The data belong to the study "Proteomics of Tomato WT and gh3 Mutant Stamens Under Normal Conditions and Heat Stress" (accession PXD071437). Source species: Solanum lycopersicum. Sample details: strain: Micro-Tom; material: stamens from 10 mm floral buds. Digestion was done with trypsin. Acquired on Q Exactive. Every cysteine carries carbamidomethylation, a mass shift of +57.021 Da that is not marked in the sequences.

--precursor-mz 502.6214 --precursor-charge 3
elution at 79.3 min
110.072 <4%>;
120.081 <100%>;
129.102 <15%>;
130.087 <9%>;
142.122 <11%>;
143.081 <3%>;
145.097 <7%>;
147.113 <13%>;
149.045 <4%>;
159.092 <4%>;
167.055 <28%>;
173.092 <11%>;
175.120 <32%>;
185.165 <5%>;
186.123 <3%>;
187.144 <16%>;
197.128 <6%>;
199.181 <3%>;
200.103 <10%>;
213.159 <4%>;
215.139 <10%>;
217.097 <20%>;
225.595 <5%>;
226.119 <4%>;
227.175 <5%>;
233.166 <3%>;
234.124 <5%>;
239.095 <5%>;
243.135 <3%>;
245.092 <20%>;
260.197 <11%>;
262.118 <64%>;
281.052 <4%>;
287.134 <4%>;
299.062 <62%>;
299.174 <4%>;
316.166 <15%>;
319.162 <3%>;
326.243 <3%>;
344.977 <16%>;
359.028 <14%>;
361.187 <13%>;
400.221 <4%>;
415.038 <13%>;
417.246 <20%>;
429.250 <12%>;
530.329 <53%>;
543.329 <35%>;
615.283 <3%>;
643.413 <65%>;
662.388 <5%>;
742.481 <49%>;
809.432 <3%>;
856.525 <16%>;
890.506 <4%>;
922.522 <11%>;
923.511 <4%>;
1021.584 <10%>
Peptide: ITAAQVLEHPWLK (99%)
Formula: C71H112N18O18
Bond coverage: 7 of 12
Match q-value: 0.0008
Residues whose order the peaks leave open: I1-T2, A3-Q5, E8-H9, P10-W11
Labelled peaks: 110.07 imm H | 129.10 y1-H2O | 130.09 y1-NH3 | 147.11 y1 | 159.09 imm W | 187.14 a2 | 197.13 b2-H2O | 215.14 b2 | 260.20 y2 | 429.25 y3-NH3 | 543.33 y4 | 809.43 y6 | 922.52 y7 | 1021.58 y8